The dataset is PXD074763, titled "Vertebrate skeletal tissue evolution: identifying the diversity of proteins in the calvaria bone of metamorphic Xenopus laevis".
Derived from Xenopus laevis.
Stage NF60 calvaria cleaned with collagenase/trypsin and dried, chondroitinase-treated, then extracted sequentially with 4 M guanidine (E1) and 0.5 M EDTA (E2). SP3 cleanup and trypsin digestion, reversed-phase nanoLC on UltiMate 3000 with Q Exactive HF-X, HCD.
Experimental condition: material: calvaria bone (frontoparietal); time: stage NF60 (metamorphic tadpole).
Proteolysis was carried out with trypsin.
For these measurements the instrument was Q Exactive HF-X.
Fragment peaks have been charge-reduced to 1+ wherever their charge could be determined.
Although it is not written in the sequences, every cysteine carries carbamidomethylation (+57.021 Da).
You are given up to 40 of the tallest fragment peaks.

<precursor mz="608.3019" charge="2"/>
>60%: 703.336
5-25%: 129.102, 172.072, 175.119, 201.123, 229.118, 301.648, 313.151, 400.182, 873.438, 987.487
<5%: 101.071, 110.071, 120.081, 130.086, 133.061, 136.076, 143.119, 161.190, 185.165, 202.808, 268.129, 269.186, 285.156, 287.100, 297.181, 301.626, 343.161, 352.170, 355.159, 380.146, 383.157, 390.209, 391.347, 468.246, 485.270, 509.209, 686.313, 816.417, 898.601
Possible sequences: {"DINGLPSESQR": 0.99}
Mods: none | Theoretical neutral mass: 1214.5891 Da | Mass error: +0.1 ppm | Explained intensity: 76% | Stretches of unproven order: D1-I2, P6-E8, S9-Q10
Assignments: Q immonium = 101.071; internal-NG = 172.072; y1 = 175.119; a2 = 201.123; b2 = 229.118; internal-ING = 285.156; b3 = 343.161; y6^2 = 352.170; b4-NH3 = 383.157; y3 = 390.209; b4 = 400.182; y6-NH3 = 686.313; y6 = 703.336; y7 = 816.417; y8 = 873.438; y9 = 987.487